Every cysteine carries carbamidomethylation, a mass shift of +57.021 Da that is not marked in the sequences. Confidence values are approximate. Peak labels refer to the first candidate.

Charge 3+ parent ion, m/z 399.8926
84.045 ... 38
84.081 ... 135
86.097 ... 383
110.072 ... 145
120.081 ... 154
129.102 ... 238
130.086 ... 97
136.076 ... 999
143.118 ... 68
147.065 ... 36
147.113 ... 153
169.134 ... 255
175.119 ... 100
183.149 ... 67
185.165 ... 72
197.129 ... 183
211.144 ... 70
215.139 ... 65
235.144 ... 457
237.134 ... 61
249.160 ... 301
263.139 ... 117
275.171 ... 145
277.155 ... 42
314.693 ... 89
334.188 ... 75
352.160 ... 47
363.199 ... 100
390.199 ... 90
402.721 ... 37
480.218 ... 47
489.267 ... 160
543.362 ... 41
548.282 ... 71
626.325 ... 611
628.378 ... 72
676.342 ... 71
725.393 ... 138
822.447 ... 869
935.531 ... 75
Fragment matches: y1+ +K at 147.113, y3+ +GA at 275.171, y4+ +D at 390.199, y5+ +V at 489.267, y6+ +H at 626.325, y7+ +V at 725.393, y7++ at 363.199, y8+ +P at 822.447, y9+ +L at 935.531, b2+ +VY at 263.139, y1-H2O+ at 129.102, y1-NH3+ at 130.086, y8-H2O++ at 402.721, a2+ at 235.144, int(PV-CO) at 169.134, int(LP-CO) at 183.149, int(PV) at 197.129, int(LP) at 211.144, int(VH) at 237.134, int(YL-CO) at 249.160, int(YL) at 277.155, int(PVH) at 334.188, int(HVD) at 352.160, int(PVHVD) at 548.282, immonium K-NH3 at 84.081, immonium L/I at 86.097, immonium H at 110.072, immonium Y at 136.076
Peptide call: VYLPVHVDGAK (secure)
Mods: none
Formula: C56H88N14O15
Precursor error: +0.5 ppm
Backbone bonds with an ion: 8 of 10
From protein: Formamidase (BJF96_g9015, A0AA44WEL1)
Organism: Verticillium dahliae
Precursor neutral mass: 1196.656 Da

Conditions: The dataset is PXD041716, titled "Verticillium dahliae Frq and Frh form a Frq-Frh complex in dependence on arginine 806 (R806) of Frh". Sample: Verticillium dahliae JR2. The sample: strain: JR2; material: mycelium; medium: simulated xylem medium; time: 2 days; extract: GFP pull-down eluate. Proteins were cut into peptides with trypsin. The peptides were measured on Q Exactive HF. Multiply charged fragments may be listed at their singly charged m/z, since the data were charge-deconvoluted.